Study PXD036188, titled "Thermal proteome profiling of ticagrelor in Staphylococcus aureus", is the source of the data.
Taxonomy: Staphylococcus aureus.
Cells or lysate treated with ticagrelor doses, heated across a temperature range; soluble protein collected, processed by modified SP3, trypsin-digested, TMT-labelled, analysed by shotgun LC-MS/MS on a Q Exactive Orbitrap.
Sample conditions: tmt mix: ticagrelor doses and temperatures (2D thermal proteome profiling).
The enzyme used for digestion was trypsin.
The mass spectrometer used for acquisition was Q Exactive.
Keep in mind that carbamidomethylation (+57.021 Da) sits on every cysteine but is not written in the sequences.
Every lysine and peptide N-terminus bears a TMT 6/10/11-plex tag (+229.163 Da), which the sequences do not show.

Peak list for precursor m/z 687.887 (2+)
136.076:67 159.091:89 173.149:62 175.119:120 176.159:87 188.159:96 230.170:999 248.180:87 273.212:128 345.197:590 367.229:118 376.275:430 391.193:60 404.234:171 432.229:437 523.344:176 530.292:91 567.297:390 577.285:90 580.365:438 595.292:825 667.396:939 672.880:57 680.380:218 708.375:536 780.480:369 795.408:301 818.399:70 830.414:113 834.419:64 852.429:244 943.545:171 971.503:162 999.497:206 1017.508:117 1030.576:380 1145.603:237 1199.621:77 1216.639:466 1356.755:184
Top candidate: DSYISGFK (confidence 99%)
Formula: C58[13C]8H101N11[15N]2O18
Bond coverage: 7 of 7
Residues whose order the peaks leave open: none
Fragment assignments: 230.170 [intact tag] | 667.396 [y4] | 595.292 [b3] | 345.197 [b1] | 708.375 [b4] | 580.365 [y3] | 432.229 [b2] | 376.275 [y1] | 567.297 [a3] | 1030.576 [y7] | 780.480 [y5] | 795.408 [b5] | 852.429 [b6] | 680.380 [a4] | 999.497 [b7] | 523.344 [y2] | 943.545 [y6] | 404.234 [a2] | 971.503 [a7] | 577.285 [b3-18] | 136.076 [imm Y] | 834.419 [b6-18]